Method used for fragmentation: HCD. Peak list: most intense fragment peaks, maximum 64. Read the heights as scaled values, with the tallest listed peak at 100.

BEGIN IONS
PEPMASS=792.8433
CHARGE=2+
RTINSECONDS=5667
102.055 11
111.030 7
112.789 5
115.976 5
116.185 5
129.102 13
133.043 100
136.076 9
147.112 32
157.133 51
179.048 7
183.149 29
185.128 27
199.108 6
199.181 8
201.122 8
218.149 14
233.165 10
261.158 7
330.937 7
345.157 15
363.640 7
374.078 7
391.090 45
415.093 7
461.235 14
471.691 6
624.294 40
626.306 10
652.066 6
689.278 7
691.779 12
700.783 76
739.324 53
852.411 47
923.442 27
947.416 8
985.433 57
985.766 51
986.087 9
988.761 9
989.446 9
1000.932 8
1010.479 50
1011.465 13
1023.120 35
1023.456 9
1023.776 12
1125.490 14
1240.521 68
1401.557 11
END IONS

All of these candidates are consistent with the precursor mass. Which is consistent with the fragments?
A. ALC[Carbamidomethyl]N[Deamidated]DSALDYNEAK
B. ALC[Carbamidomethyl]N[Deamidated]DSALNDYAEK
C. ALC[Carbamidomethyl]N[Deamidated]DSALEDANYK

Option: A; peptide: ALC[Carbamidomethyl]N[Deamidated]DSALDYNEAK.

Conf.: firm
Fragment ions: 102.055 Imm-E, 129.102 y1-H2O, 133.043 Imm-C(cam), 136.076 Imm-Y, 147.112 y1, 157.133 a2, 185.128 b2, 201.122 y2-NH3, 218.149 y2, 345.157 b3, 391.090 internal C[Carbamidomethyl]N[Deamidated]D, 461.235 y4, 624.294 y5, 691.779 y12-H2O++, 700.783 y12++, 739.324 y6, 852.411 y7, 923.442 y8, 1010.479 y9, 1125.490 y10, 1240.521 y11